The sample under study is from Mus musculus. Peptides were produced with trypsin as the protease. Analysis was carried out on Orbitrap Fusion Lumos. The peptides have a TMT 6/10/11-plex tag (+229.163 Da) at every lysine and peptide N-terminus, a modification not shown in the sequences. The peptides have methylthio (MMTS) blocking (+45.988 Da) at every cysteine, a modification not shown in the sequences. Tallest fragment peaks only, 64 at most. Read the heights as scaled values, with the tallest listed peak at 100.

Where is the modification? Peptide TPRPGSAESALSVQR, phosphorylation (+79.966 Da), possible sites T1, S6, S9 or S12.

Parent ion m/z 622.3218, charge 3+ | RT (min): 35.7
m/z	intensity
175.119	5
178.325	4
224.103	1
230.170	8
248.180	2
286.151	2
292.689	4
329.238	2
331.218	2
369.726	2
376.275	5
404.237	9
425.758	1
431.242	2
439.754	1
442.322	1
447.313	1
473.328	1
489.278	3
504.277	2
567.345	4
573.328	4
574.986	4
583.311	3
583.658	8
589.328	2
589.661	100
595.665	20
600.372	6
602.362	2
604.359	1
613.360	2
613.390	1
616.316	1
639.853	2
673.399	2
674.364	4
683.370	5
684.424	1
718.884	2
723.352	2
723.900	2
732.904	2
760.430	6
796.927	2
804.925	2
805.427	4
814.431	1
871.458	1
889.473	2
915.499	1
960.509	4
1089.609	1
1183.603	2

Site assignment: S6 (TPRPGS[+79.9663]AESALSVQR). The assignment to S6 agrees with y7 at 760.430, y8 at 889.473 and y9 at 960.509, while the assignment to S9 does not. On the basis of b3^2+ at 292.689, b1 at 331.218 and b5^2+ at 369.726, the site that fits is S6, not T1. Ion evidence (y4 at 489.278, y7 at 760.430 and y9 at 960.509) fits S6, not S12.

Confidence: 0.99
Fragment matches:
* 175.119 = y1
* 230.170 = whole tag
* 286.151 = y2-NH3
* 292.689 = b3^2+
* 331.218 = b1
* 369.726 = b5^2+
* 404.237 = b6-H3PO4^2+
* 439.754 = b7-H3PO4^2+
* 489.278 = y4
* 504.277 = b8-H3PO4^2+
* 567.345 = b3-NH3
* 583.311 = b10-H3PO4^2+
* 589.661 = precursor-H3PO4^3+
* 602.362 = y5
* 616.316 = precursor-H2O^3+
* 639.853 = b11-H3PO4^2+
* 673.399 = y6
* 683.370 = b12-H3PO4^2+
* 718.884 = y14-H3PO4^2+
* 723.352 = b12-H2O^2+
* 732.904 = b13-H3PO4^2+
* 760.430 = y7
* 796.927 = b14-H3PO4^2+
* 871.458 = y8-H2O
* 889.473 = y8
* 960.509 = y9
* 1183.603 = y12-H3PO4